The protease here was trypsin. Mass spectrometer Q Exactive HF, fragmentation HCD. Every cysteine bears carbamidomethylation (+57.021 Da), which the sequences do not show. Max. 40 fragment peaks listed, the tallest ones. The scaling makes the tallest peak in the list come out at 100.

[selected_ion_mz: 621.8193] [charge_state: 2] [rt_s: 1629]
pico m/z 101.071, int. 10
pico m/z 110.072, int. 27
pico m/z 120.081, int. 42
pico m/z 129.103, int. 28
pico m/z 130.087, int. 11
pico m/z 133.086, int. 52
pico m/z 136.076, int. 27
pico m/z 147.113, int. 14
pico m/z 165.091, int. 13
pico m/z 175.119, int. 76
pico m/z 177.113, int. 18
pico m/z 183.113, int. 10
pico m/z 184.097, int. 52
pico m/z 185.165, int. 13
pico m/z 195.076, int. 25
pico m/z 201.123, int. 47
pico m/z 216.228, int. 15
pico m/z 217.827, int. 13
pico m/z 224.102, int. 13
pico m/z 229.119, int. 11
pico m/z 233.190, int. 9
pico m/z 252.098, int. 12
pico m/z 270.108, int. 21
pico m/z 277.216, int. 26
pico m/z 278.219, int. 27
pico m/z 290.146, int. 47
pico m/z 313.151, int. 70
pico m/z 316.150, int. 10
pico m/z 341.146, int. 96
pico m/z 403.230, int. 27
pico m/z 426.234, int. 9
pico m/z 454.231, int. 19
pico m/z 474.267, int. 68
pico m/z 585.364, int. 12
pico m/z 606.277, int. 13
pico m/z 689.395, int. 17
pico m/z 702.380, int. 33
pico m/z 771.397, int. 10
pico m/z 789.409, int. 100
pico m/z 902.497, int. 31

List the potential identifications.
[Gln->pyro-Glu]-QTGALSK[Succinyl]AIDR
Confidence: confident, 99%
Next best: nothing close

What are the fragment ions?
101.07 [Q immonium], 175.12 [y1], 183.11 [int(LS-H2O)], 195.08 [b2-H2O], 201.12 [int(LS)], 229.12 [int(ID)], 252.10 [b3-H2O], 270.11 [b3], 290.15 [y2], 313.15 [a4], 316.15 [int(SK[Succinyl])], 341.15 [b4], 403.23 [y3], 426.23 [a5], 454.23 [b5], 474.27 [y4], 702.38 [y5], 771.40 [y6-H2O], 789.41 [y6], 902.50 [y7]

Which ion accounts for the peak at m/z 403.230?
It is y3 at m/z 403.230: the last 3 residues (IDR), charge 1+.